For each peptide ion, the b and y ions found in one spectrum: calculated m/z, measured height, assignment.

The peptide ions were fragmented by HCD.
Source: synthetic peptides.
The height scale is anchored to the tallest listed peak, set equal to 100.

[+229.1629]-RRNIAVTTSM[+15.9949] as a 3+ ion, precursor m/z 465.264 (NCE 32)
166.053   100.00 y1
253.085   41.55 y2
271.690   2.60 b2^2
328.711   5.19 b3^2
354.133   1.30 y3
385.253   3.90 b4^2
386.271   1.30 b1
420.772   14.28 b5^2
470.306   25.98 b6^2
520.830   41.55 b7^2
571.354   85.69 b8^2
614.870   64.94 b9^2
840.537   1.30 b5

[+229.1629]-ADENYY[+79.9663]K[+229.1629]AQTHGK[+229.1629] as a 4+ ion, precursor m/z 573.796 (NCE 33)
285.682   68.99 y3^2
301.207   3.00 b1
336.206   31.01 y4^2
376.276   9.00 y1
400.235   4.00 y5^2
409.924   2.00 y7^3
416.234   21.00 b2
433.297   100.00 y2
435.753   7.00 y6^2
490.934   5.00 y8^3
545.277   27.00 b3
583.303   10.00 y10^3
614.382   11.00 y7^2
620.629   20.00 b11^3
626.317   11.00 y11^3
639.636   3.00 b12^3
659.320   25.00 b4
664.659   4.00 y12^3
671.404   17.00 y4
711.839   16.00 b7^2
735.897   8.00 y8^2
747.358   20.00 b8^2
799.462   3.00 y5
811.387   28.00 b9^2
817.429   2.00 y9^2
822.383   9.00 b5
861.911   11.00 b10^2
870.500   2.00 y6

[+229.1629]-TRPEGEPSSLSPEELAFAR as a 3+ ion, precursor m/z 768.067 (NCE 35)
175.119   31.01 y1
244.163   3.00 b2^2
246.156   8.00 y2
331.218   2.00 b1
357.211   12.00 b4^2
385.722   4.00 b5^2
393.224   7.00 y3
450.243   43.99 b6^2
464.262   18.01 y4
466.745   16.00 y8^2
487.319   9.00 b2
498.769   16.00 b7^2
510.261   3.00 y9^2
542.285   20.00 b8^2
577.346   27.00 y5
585.801   43.99 b9^2
642.343   24.00 b10^2
685.859   33.01 b11^2
706.388   37.01 y6
713.414   6.00 b4
770.436   3.00 b5
798.907   13.00 b13^2
835.431   31.01 y7
863.428   20.00 b14^2
899.478   24.00 b6
919.970   7.00 b15^2
932.484   100.00 y8
986.492   2.00 y18^2
1019.516   50.00 y9
1064.542   4.00 b18^2
1083.563   5.00 b8
1132.600   15.00 y10
1170.595   15.00 b9
1219.632   12.00 y11
1283.679   5.00 b10
1306.664   10.00 y12
1370.711   9.00 b11
1403.717   20.00 y13
1589.781   3.00 y15
1815.876   2.00 y17

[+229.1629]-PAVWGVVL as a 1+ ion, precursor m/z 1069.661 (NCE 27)
398.260   27.00 b2
497.328   83.98 b3
573.340   2.00 y5
683.408   52.98 b4
740.429   38.99 b5
839.498   100.00 b6
938.566   91.99 b7

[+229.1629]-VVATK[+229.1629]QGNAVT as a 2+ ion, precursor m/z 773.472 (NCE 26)
329.239   11.00 b1
428.307   7.00 b2
479.328   3.00 b5^2
499.344   5.00 b3
543.358   6.00 b6^2
571.869   2.00 b7^2
589.294   1.00 y6
600.392   2.00 b4
628.890   11.00 b8^2
664.409   36.01 b9^2
713.943   100.00 b10^2
946.552   2.00 y7
957.650   2.00 b5
1047.600   4.00 y8
1118.637   7.00 y9
1217.705   10.00 y10

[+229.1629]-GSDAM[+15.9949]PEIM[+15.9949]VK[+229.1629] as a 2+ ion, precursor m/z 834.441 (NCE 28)
287.192   6.00 b1
374.224   7.00 b2
376.276   41.99 y1
475.344   16.00 y2
481.283   3.00 y6^2
489.251   100.00 b3
560.288   18.99 b4
590.319   2.00 y8^2
622.380   12.00 y3
707.323   43.99 b5
735.464   10.00 y4
933.419   9.00 b7
961.559   30.00 y6
1046.503   8.00 b8
1108.594   3.00 y7
1179.631   12.00 y8
1193.538   3.00 b9
1292.606   3.00 b10

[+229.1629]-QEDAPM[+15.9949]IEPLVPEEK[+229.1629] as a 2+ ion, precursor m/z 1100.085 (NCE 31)
358.229   7.00 b1
376.276   11.00 y1
505.318   9.00 y2
602.298   58.01 b3
673.335   37.99 b4
731.414   100.00 y4
770.388   3.00 b5
830.482   9.00 y5
917.424   5.00 b6
1030.508   8.00 b7
1040.619   36.01 y7
1159.550   22.00 b8
1169.661   9.00 y8
1282.746   3.00 y9
1369.687   6.00 b10
1468.755   23.00 b11
1526.834   10.00 y11
1597.871   8.00 y12
1823.893   2.00 b14

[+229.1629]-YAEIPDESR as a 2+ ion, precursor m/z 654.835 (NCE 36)
175.119   28.10 y1
262.151   75.29 y2
391.194   73.05 y3
393.234   26.98 b1
464.271   19.10 b2
506.221   2.25 y4
593.313   100.00 b3
603.273   24.72 y5
706.397   65.19 b4
716.357   25.85 y6
845.400   7.87 y7
916.437   25.85 y8
918.477   39.33 b6
1047.520   13.49 b7

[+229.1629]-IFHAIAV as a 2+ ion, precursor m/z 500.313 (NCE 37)
118.086   2.50 y1
189.123   10.00 y2
343.254   12.50 b1
349.713   100.00 b4^2
406.255   7.50 b5^2
441.774   5.00 b6^2
490.323   87.55 b2
627.382   40.02 b3
698.419   27.50 b4

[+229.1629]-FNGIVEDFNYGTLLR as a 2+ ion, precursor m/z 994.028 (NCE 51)
175.119   77.00 y1
288.203   9.00 y2
377.239   48.00 b1
401.287   5.00 y3
491.282   60.99 b2
502.335   2.00 y4
548.303   100.00 b3
559.356   4.00 y5
661.387   56.01 b4
722.420   2.00 y6
760.456   15.00 b5
889.498   6.00 b6
983.531   4.00 y8
1004.525   18.01 b7
1151.593   1.00 b8

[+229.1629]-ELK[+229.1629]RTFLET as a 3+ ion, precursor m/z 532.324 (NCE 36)
120.066   100.00 y1
359.213   55.00 b1
415.281   65.03 b3^2
617.390   59.99 b6^2
618.879   70.02 y8^2
673.932   50.00 b7^2
738.453   59.99 b8^2

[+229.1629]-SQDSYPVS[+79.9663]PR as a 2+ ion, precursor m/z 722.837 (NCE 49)
175.119   68.02 y1
272.172   62.99 y2
317.202   23.00 b1
445.261   18.01 b2
560.288   100.00 b3
647.320   50.98 b4
810.383   11.00 b5

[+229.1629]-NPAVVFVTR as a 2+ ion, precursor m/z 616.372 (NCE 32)
175.119   34.01 y1
276.167   4.00 y2
344.213   91.02 b1
375.235   3.00 y3
441.266   3.00 b2
444.769   2.00 y8^2
512.303   13.00 b3
522.303   6.00 y4
611.371   39.99 b4
621.372   9.00 y5
710.440   45.00 b5
720.440   8.00 y6
791.477   6.00 y7
857.508   26.00 b6
888.530   100.00 y8
956.577   13.00 b7
1057.624   9.00 b8